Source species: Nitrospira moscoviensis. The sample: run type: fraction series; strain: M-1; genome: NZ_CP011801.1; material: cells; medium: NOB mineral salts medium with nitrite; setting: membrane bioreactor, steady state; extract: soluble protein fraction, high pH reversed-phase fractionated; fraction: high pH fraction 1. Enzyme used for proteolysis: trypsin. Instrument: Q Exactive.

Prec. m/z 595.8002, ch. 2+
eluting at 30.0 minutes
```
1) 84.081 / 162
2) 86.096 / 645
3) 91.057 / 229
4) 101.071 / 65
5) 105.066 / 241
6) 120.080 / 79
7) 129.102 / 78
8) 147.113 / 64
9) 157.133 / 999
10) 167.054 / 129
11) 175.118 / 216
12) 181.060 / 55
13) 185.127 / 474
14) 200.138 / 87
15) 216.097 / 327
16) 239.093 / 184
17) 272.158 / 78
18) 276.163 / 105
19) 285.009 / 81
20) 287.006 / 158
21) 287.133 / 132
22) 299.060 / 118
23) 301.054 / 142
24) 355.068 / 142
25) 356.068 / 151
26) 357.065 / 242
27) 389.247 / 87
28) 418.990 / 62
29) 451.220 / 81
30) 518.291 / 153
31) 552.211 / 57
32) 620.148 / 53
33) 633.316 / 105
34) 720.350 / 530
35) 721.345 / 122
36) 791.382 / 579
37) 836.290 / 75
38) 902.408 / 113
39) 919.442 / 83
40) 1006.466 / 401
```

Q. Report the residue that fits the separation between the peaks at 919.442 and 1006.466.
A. The spacing of 87.024 matches serine (S), whose residue mass is 87.032.

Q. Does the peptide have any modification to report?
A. No modification to report.

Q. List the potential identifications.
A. ALSQASDELTR (99%)

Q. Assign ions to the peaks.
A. 86.10: Imm-L/I | 101.07: Imm-Q | 157.13: a2 | 175.12: y1 | 185.13: b2 | 216.10: internal-SQ | 272.16: b3 | 276.16: y2 | 287.13: internal-SQA | 389.25: y3 | 451.22: y8-18(2+) | 518.29: y4 | 633.32: y5 | 720.35: y6 | 791.38: y7 | 902.41: y8-17 | 919.44: y8 | 1006.47: y9

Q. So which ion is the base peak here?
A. The ion at m/z 157.133 is a2, corresponding to the first 2 residues (AL), charge 1+, minus CO.

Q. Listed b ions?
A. b2 and b3.

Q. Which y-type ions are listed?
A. y1, y2, y3, y4, y5, y6, y7, y8 and y9.

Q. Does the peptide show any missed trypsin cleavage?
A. There are none.